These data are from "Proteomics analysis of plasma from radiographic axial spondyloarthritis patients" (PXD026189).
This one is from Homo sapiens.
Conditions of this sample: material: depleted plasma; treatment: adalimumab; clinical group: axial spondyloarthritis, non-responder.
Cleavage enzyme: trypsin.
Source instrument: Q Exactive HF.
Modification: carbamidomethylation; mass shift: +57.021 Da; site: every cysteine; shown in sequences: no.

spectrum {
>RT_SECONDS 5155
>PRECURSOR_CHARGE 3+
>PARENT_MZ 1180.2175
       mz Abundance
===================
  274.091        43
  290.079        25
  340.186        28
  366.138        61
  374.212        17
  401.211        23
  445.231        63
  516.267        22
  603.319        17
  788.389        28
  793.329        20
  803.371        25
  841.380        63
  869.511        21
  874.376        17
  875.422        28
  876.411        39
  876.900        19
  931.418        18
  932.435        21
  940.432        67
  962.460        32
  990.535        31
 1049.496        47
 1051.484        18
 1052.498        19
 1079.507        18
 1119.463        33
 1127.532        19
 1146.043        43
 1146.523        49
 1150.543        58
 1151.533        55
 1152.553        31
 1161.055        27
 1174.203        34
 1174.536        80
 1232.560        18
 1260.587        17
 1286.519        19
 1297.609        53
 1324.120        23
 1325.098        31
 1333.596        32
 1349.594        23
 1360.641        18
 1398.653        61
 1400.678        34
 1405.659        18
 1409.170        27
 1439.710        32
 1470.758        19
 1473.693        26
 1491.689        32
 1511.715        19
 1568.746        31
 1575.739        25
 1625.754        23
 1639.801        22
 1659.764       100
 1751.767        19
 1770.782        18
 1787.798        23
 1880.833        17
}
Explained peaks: 290.08 b(2) | 401.21 y(3) | 793.33 b(7) | 841.38 y(6) | 874.38 b(8)-H2O | 1119.46 y(8) | 1174.20 precursor-H2O+++ | 1174.54 precursor-NH3+++ | 1232.56 y(9) | 1286.52 b(11) | 1324.12 y(23)++ | 1333.60 y(10) | 1400.68 y(25)-NH3++ | 1409.17 y(25)++ | 1473.69 y(26)++ | 1491.69 y(12) | 1575.74 y(28)++ | 1659.76 y(14) | 1770.78 y(15)-NH3 | 1787.80 y(15)
Best candidate: ECVGFEAVQEVPVGLVQPASATLYDYYNPER and a potassium ion in place of a proton (+37.956 Da), position not fixed by the fragments
Confidence in the match: 0.90
Other candidates: n/a
Likely also present: ADIGCTPGSGKDYAGVFSDAGLTFTSSSGQQTAQR, 3+, precursor 1179.88. Ions: 374.21 y(3) | 603.32 y(5) | 962.46 y(9) | 1049.50 y(10) | 1150.54 y(11) | 1297.61 y(12) | 1398.65 y(13) | 1639.80 y(16)